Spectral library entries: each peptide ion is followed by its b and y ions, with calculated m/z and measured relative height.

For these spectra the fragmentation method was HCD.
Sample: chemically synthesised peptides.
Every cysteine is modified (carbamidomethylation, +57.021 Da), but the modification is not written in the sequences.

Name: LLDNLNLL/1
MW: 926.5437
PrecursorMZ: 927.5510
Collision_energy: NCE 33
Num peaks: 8
227.175 59 b2
245.186 6 y2
342.202 37 b3
359.229 6 y3
456.245 100 b4
569.329 86 b5
683.372 37 b6
796.456 21 b7

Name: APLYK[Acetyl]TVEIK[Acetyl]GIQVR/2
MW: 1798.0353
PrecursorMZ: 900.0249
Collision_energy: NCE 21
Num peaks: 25
175.119 9 y1
274.187 10 y2
282.181 10 b3
402.246 65 y3
445.245 26 b4
515.330 9 y4
572.352 100 y5
615.350 67 b5
716.398 28 b6
742.457 82 y6
759.438 43 y12++
815.466 43 b7
815.980 26 y13++
855.541 43 y7
864.506 34 y14++
944.509 36 b8
984.584 83 y8
1057.593 44 b9
1083.652 45 y9
1184.700 96 y10
1227.698 62 b10
1354.805 56 y11
1397.804 32 b12
1525.862 10 b13
1624.931 9 b14

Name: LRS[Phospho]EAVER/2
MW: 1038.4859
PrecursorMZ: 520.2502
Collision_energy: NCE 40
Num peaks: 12
175.119 100 y1
270.192 19 b2
304.162 13 y2
403.230 10 y3
437.191 4 b3
463.708 3 y7++
474.267 30 y4
603.310 20 y5
637.271 9 b5
736.339 6 b6
770.308 2 y6
865.382 3 b7

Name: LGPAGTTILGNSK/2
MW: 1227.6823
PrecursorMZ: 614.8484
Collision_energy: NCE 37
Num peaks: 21
147.113 16 y1
171.113 10 b2
234.145 21 y2
268.166 20 b3
316.192 2 y6++
339.203 3 b4
348.188 14 y3
396.224 3 b5
405.209 70 y4
481.269 2 y10++
518.293 67 y5
529.796 35 y11++
558.306 3 y12++
598.320 3 b7
631.377 28 y6
732.425 40 y7
833.473 26 y8
890.494 100 y9
961.531 74 y10
1058.584 7 y11
1115.605 11 y12

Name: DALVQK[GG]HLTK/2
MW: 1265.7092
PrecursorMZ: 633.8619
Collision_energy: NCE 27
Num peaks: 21
147.113 15 y1
187.071 27 b2
248.160 28 y2
300.155 93 b3
361.245 13 y3
399.224 22 b4
434.754 9 y6++
484.288 52 y7++
498.303 27 y4
527.282 3 b5
540.830 62 y8++
560.809 5 b9++
576.348 23 y9++
740.441 42 y5
769.420 6 b6
868.500 100 y6
906.479 12 b7
967.568 72 y7
1019.563 23 b8
1080.652 10 y8
1120.611 18 b9

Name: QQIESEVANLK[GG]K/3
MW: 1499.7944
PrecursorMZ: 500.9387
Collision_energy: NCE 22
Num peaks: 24
147.113 12 y1
251.671 3 y3++
257.124 5 b2
308.692 15 y4++
344.211 33 y5++
370.208 4 b3
389.251 41 y2
393.745 16 y6++
458.267 4 y7++
499.251 8 b4
501.783 19 y8++
502.335 36 y3
566.304 22 y9++
586.283 11 b5
616.378 100 y4
622.846 30 y10++
677.852 4 b11++
687.415 88 y5
715.326 87 b6
786.483 11 y6
814.394 30 b7
885.431 8 b8
999.474 5 b9
1002.558 3 y8

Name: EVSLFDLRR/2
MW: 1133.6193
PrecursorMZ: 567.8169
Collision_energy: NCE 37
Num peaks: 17
175.119 100 y1
229.118 34 b2
280.169 7 y4++
316.150 22 b3
331.220 4 y2
353.703 10 y5++
410.245 16 y6++
429.234 2 b4
444.304 37 y3
453.761 44 y7++
503.296 47 y8++
576.303 3 b5
691.330 2 b6
706.399 16 y5
819.484 5 y6
906.516 16 y7
960.515 14 b8

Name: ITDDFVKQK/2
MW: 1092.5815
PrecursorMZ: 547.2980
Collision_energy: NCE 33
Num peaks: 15
147.113 49 y1
215.139 45 b2
275.171 21 y2
330.166 7 b3
382.719 15 y6++
403.266 62 y3
440.232 10 y7++
445.193 5 b4
490.756 54 y8++
502.335 23 y4
649.403 29 y5
764.430 39 y6
879.457 87 y7
947.483 7 b8
980.505 100 y8

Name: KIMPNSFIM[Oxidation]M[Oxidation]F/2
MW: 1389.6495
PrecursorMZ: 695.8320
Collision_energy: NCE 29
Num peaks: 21
166.086 28 y1
242.186 12 b2
313.122 100 y2
373.227 98 b3
409.715 5 b7++
460.157 88 y3
466.257 12 b8++
470.280 2 b4
539.775 45 b9++
573.241 19 y4
584.323 10 b5
613.293 21 b10++
671.354 13 b6
720.310 6 y5
807.342 7 y6
818.423 30 b7
931.507 59 b8
1018.437 60 y8
1078.542 46 b9
1149.478 8 y9
1225.578 5 b10

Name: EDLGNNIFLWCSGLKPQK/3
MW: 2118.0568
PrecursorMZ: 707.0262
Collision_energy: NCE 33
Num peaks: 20
147.113 37 y1
245.077 50 b2
275.171 6 y2
372.224 100 y3
459.247 10 y8++
500.319 28 y4
552.287 26 y9++
608.829 19 y10++
670.425 21 y6
682.363 28 y11++
738.905 9 y12++
757.457 46 y7
795.927 9 y13++
852.948 7 y14++
881.459 9 y15++
917.487 60 y8
1016.505 7 b9
1103.567 59 y9
1216.651 26 y10
1363.719 29 y11

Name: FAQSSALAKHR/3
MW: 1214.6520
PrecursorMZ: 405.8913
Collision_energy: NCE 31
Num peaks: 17
175.119 43 y1
219.113 35 b2
256.159 7 y4++
312.178 44 y2
312.701 17 y5++
347.171 4 b3
348.219 16 y6++
391.735 25 y7++
435.251 75 y8++
440.273 45 y3
499.281 32 y9++
511.310 100 y4
534.799 57 y10++
624.394 51 y5
695.431 33 y6
782.463 47 y7
869.495 75 y8

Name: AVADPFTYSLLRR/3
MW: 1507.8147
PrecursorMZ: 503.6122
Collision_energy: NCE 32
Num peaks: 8
171.113 11 b2
175.119 4 y1
454.769 1 y7++
528.303 2 y8++
576.830 100 y9++
634.343 6 y10++
669.862 33 y11++
719.396 2 y12++

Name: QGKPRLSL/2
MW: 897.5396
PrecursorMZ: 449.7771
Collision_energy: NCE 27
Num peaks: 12
132.102 8 y1
186.087 3 b2
219.134 6 y2
293.190 1 y5++
357.237 6 y6++
384.230 22 b7++
385.748 4 y7++
488.319 7 y4
585.372 100 y5
713.467 14 y6
767.452 1 b7
770.488 11 y7

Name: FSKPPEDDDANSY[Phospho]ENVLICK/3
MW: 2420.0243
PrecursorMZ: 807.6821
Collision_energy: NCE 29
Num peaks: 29
147.113 14 y1
235.108 8 b2
307.143 100 y2
363.203 12 b3
420.228 48 y3
460.255 4 b4
516.219 12 b9++
533.312 57 y4
551.738 4 b10++
603.267 16 y9++
608.759 5 b11++
632.380 15 y5
652.276 8 b12++
686.351 4 b6
746.423 26 y6
801.378 7 b7
875.466 25 y7
895.333 5 b15++
916.405 5 b8
944.867 8 b16++
1029.922 15 y17++
1031.432 18 b9
1102.469 21 b10
1118.495 20 y8
1137.485 5 y19++
1205.527 26 y9
1216.512 14 b11
1303.544 5 b12
1319.570 6 y10